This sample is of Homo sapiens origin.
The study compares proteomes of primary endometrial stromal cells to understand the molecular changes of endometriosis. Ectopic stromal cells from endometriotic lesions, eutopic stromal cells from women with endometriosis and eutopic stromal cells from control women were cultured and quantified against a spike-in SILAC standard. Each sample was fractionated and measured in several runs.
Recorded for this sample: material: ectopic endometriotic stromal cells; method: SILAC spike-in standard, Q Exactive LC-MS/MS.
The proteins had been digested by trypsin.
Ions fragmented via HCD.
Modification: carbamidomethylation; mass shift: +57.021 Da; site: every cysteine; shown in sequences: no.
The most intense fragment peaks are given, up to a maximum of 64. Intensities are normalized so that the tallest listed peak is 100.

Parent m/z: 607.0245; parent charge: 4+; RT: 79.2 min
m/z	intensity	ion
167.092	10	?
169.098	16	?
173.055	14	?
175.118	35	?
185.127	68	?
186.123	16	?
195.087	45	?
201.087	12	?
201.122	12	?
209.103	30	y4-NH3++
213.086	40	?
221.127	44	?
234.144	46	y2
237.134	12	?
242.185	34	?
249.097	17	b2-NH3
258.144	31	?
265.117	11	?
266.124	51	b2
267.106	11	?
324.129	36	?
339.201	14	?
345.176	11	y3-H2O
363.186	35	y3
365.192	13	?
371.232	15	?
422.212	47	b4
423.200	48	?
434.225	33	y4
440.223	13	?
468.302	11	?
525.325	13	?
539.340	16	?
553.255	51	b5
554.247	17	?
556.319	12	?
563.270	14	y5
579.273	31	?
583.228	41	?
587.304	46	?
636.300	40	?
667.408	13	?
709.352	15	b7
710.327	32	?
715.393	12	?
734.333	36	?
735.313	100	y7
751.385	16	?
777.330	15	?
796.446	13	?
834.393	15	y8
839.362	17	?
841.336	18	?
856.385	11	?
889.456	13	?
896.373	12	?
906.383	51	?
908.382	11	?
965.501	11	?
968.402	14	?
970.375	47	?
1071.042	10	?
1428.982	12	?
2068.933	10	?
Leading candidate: HQGVMVGMGQKDCYVGDEAQ[Deamidated]SK - 90%
Protein: Beta-actin-like protein 2 (ACTBL2, Q562R1)
Protein positions: 41-62
Species: Homo sapiens
Neutral mass: 2424.069 Da
Order taken from the database: H1-Q2, G3-V4, V6-G7, M8-Y14, G16-D17, S21-K22